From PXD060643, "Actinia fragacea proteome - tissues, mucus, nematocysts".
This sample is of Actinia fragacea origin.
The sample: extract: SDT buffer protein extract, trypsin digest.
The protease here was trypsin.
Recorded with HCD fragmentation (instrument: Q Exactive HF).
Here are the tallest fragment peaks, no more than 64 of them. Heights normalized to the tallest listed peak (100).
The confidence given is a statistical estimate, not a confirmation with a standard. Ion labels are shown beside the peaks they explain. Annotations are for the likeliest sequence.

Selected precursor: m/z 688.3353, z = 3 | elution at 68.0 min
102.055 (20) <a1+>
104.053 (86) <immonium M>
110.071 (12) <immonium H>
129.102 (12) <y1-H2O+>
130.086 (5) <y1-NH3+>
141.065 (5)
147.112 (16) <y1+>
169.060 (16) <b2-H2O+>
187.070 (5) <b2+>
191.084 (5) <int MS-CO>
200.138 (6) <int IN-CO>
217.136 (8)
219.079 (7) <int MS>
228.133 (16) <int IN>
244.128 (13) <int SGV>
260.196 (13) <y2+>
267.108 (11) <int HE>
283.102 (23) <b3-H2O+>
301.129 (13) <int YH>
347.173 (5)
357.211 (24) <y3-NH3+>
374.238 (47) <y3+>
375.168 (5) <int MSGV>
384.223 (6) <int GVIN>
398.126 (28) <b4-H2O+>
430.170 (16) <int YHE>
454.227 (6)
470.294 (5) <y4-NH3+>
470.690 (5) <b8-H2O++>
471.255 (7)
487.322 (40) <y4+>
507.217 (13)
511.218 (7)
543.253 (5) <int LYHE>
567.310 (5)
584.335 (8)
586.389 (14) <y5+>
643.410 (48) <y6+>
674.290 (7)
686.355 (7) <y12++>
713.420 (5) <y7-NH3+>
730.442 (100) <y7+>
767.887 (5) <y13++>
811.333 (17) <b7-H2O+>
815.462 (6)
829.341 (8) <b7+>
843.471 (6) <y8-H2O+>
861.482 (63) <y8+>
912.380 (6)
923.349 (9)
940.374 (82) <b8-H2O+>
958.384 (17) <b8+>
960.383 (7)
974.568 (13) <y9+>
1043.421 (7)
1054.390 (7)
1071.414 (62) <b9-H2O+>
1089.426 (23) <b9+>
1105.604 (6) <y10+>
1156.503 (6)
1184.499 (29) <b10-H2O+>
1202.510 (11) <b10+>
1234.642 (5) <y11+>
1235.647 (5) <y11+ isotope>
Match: EGNDLYHEMIMSGVINLK (prob. 99%)
Modifications: none
Calculated mass: 2061.9863 Da
Backbone bonds with an ion: 14 of 17
Source protein: ATP synthase subunit beta (LOC116305101, A0A6P8IV21)
Observed mass: 2061.984 Da
Order taken from the database: E1-G2, N3-L5